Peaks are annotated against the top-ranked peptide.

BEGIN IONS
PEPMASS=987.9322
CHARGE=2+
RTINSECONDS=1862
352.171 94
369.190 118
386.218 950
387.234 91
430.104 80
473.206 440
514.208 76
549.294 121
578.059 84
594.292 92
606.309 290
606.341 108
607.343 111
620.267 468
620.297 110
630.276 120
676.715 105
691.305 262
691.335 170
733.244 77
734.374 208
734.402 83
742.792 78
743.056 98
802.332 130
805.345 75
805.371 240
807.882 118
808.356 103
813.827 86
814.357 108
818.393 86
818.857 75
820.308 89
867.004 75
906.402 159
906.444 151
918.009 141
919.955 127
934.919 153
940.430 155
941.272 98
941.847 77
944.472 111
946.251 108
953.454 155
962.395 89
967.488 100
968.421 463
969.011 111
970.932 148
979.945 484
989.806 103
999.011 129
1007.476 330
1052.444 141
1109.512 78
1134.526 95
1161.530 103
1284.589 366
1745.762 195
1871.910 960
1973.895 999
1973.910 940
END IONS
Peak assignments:
| m/z | ion |
|---|---|
| 386.22 | y4+ |
| 606.31 | y6+ +GY |
| 734.37 | y7+ +Q |
| 906.40 | y9+ +GD |
| 1007.48 | y10+ +T |
| 1284.59 | y12+ +NY |
| 1745.76 | y16+ |
| 473.21 | b4+ |
| 620.27 | b5+ +F |
| 691.31 | b6+ +A |
| 805.35 | b7+ +N |
| 968.42 | b8+ +Y |
| 369.19 | y4-NH3+ |
| 1052.44 | b9-NH3+ |
Best hit: (cam)-TAENFANYTGDQGYPGGR
Probability correct: 0.75

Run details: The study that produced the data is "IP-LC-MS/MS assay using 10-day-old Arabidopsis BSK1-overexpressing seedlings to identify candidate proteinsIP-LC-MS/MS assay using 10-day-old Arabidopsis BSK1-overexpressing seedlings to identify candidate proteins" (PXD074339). organism=Arabidopsis thaliana. The sample: material: seedlings; time: 10 days; extract: anti-GFP immunoprecipitation. The peptides result from digestion with trypsin. Instrument = timsTOF Pro; fragmentation = CID.